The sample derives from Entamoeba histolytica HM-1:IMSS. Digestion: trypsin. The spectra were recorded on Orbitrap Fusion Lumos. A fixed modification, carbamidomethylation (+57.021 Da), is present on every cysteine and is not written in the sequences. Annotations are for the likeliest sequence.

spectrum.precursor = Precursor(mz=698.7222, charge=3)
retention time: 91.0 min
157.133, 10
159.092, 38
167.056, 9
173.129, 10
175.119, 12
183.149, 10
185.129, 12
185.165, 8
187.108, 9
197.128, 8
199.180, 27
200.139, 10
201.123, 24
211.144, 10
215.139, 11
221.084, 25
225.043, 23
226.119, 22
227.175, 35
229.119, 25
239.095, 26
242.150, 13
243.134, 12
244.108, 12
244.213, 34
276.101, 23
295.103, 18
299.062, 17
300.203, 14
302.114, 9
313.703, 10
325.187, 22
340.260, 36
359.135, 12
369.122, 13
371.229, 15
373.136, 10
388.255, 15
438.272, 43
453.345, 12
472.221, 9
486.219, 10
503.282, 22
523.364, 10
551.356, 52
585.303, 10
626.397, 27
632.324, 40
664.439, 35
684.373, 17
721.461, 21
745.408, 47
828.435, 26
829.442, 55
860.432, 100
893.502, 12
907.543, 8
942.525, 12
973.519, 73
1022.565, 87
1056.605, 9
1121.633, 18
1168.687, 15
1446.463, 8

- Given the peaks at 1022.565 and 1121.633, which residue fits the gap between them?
  That is a gap of 99.068, so it matches valine (V) (residue mass 99.068).

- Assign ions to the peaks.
  388.255 [y3], 503.282 [y4], 632.324 [y5], 745.408 [y6], 860.432 [y7], 973.519 [y8], 211.144 [b2], 438.272 [b4], 551.356 [b5], 664.439 [b6], 721.461 [b7], 907.543 [b8], 1022.565 [b9], 1121.633 [b10], 371.229 [y3-NH3], 585.303 [y10-H2O 2+], 183.149 [a2], 523.364 [a5], 199.180 [int LL-CO], 201.123 [int LD-CO], 215.139 [int IE-CO], 226.119 [int PQ], 227.175 [int LL], 229.119 [int LD], 242.150 [int QL], 243.134 [int IE], 244.108 [int GW], 302.114 [int WD], 325.187 [int PQV], 359.135 [int GWD], 373.136 [int EDQ], 472.221 [int LGWD], 486.219 [int IEDQ], 159.092 [W immonium]

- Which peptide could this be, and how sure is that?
  IPQVLLGWDVLDIEDQLK
ID confidence: secure

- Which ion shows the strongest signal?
  m/z 860.432 is labelled y7, which refers to the last 7 residues (DIEDQLK), charge 1+.

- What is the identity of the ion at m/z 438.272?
  Peak at m/z 438.272, assigned b4: the first 4 residues (IPQV), charge 1+.

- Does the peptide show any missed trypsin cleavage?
  No missed cleavages.

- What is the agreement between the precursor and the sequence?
  Calculated m/z 698.7209 implies an error of +1.9 ppm.